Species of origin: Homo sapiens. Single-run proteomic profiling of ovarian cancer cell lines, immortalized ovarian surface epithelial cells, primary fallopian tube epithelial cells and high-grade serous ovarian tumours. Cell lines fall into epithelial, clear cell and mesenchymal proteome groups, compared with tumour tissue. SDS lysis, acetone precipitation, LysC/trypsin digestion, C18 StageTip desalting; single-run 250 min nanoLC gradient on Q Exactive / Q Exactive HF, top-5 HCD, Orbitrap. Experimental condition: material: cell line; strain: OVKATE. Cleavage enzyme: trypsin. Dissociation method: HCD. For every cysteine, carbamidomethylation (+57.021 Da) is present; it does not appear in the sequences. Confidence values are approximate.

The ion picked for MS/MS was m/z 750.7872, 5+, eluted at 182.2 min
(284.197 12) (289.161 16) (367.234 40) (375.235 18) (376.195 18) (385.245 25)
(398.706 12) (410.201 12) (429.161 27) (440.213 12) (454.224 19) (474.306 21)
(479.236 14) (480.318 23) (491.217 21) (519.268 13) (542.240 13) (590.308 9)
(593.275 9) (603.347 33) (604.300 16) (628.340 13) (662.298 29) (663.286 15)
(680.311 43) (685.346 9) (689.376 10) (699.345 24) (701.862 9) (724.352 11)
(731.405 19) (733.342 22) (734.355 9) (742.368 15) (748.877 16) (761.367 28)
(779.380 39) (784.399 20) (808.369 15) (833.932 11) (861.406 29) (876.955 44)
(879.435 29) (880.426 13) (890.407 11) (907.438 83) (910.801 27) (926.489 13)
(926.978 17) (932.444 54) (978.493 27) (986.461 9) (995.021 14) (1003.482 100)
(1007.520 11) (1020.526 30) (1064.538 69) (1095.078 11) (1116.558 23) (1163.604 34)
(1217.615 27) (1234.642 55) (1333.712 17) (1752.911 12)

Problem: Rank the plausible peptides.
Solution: VNHQGGSVQLPESDITVHVPQGHVAVGEFQEVSLR (near certain, 99%)

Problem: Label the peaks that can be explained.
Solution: b9 = 907.44; y9 = 1064.54; y11 = 1234.64; y16^2 = 876.96; b7 = 680.31; b8 = 779.38; y10 = 1163.60; y5 = 603.35; b10 = 1020.53; b7-H2O = 662.30; b8-H2O = 761.37; y25^3 = 910.80; y34^3 = 1217.62; internal PESD = 429.16; y4 = 474.31; b9^2 = 454.22; y6 = 731.41; y3 = 375.24; y12 = 1333.71; b7-NH3 = 663.29; b4 = 479.24; y18^2 = 995.02; internal PQGHV = 519.27; y17^2 = 926.49; y16 = 1752.91; y8 = 1007.52; b9-NH3 = 890.41; y20^2 = 1095.08; internal PQGHVA = 590.31; b6 = 593.28